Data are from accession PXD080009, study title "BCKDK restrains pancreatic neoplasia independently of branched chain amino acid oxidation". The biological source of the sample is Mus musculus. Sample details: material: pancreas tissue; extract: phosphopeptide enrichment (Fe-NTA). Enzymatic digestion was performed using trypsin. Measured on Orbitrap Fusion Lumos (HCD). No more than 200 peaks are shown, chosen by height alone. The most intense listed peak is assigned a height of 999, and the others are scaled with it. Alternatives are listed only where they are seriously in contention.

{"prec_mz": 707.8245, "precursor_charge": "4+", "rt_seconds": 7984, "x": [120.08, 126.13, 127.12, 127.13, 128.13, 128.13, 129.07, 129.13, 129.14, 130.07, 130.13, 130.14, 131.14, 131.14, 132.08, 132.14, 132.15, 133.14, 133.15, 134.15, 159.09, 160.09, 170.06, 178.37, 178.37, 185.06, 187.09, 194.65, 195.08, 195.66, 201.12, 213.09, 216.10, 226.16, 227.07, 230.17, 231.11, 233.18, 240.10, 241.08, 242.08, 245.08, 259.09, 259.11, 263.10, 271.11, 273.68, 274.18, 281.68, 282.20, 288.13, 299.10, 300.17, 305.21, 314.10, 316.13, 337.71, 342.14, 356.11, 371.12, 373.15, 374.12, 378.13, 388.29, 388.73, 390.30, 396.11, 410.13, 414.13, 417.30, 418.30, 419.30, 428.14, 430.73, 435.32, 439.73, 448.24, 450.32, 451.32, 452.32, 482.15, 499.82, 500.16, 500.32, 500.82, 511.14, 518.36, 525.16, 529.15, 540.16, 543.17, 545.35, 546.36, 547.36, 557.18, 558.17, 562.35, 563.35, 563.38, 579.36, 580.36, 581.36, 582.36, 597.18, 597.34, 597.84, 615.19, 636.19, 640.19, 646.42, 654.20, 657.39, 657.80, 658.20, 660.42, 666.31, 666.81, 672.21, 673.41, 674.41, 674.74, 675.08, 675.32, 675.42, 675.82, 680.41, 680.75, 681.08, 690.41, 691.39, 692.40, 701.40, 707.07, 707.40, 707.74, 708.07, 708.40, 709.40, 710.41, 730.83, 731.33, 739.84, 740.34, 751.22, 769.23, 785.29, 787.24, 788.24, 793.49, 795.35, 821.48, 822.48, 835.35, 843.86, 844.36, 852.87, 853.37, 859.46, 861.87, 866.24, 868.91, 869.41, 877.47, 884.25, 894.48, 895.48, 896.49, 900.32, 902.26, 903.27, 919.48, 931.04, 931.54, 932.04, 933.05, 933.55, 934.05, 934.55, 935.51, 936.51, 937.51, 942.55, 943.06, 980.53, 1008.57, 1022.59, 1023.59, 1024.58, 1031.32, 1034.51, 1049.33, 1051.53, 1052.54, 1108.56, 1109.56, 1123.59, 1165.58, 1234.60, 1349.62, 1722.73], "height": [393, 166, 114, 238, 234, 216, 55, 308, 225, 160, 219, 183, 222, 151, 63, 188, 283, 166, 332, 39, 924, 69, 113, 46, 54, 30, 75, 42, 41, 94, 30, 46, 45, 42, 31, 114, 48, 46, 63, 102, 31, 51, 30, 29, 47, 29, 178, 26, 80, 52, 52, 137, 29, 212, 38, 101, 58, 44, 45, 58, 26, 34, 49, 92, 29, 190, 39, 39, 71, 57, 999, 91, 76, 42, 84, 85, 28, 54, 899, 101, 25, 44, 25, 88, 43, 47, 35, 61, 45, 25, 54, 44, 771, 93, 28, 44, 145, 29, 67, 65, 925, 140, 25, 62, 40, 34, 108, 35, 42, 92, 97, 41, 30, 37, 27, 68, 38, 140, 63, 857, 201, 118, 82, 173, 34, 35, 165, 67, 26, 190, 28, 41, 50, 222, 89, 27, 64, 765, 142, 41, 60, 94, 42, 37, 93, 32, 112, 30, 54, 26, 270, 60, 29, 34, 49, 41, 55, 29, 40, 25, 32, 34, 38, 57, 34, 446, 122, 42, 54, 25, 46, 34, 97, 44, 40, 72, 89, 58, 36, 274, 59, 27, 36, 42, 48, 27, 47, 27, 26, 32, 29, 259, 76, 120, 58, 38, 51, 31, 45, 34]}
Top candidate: [TMTpro]-IQQFDDGGS[Phospho]DEEDIWEEK[TMTpro] [high, 99%]
PTMs: a TMTpro tag on the N-terminus, phosphorylation on S9 and a TMTpro tag on K18
Elemental formula: C107[13C]14H181N24[15N]4O47P
Theoretical neutral mass: 2827.2723 Da
Cleavages seen: 13 of 17
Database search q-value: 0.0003
Species: Mus musculus
Observed mass: 2827.269 Da
Assignments: 418.30 is b1, 580.36 is y2, 159.09 is immonium W, 451.32 is y1, 674.41 is b3, 546.36 is b2, 895.48 is y4, 120.08 is immonium F, 133.15 is reporter ion, 129.13 is reporter ion, 132.15 is reporter ion, 936.51 is b5, 821.48 is b4, 1051.53 is b6, 127.13 is reporter ion, 128.13 is reporter ion, 129.14 is reporter ion, 131.14 is reporter ion, 130.13 is reporter ion, 128.13 is reporter ion, 305.21 is intact tag, 390.30 is a1, 691.39 is y3-H2O, 132.14 is reporter ion, 130.14 is reporter ion, 126.13 is reporter ion, 133.14 is reporter ion, 131.14 is reporter ion, 562.35 is y2-H2O, 581.36 is y2+i, 896.49 is y4+i, 1108.56 is b7, 127.12 is reporter ion, 241.08 is internal EE-H2O, 316.13 is internal WE, 452.32 is y1+i, 547.36 is b2+i, 646.42 is a3, 419.30 is b1+i, 439.73 is y4-NH3(2+), 281.68 is y2-H2O(2+), 1052.54 is b6+i, 160.09 is immonium W+i, 822.48 is b4+i, 937.51 is b5+i, 1109.56 is b7+i, 793.49 is a4, 288.13 is internal WE-CO, 1165.58 is b8, 245.08 is internal DE, 378.13 is internal FDD, 1008.57 is y5, 263.10 is internal FD, 919.48 is b5-NH3, 356.11 is internal DEE-H2O, 1349.62 is b10-H3PO4, 226.16 is y1(2+), 657.39 is b3-NH3, 134.15 is reporter ion, 877.47 is y4-H2O, 1123.59 is y6, 518.36 is a2, 1722.73 is b13-H3PO4, 374.12 is internal DEE, 1034.51 is b6-NH3, 227.07 is internal DE-H2O, 1234.60 is b9-H3PO4, 259.09 is internal EE, 300.17 is internal IW, 563.35 is y2-H2O+i, 448.24 is y4(2+), 692.40 is y3-H2O+i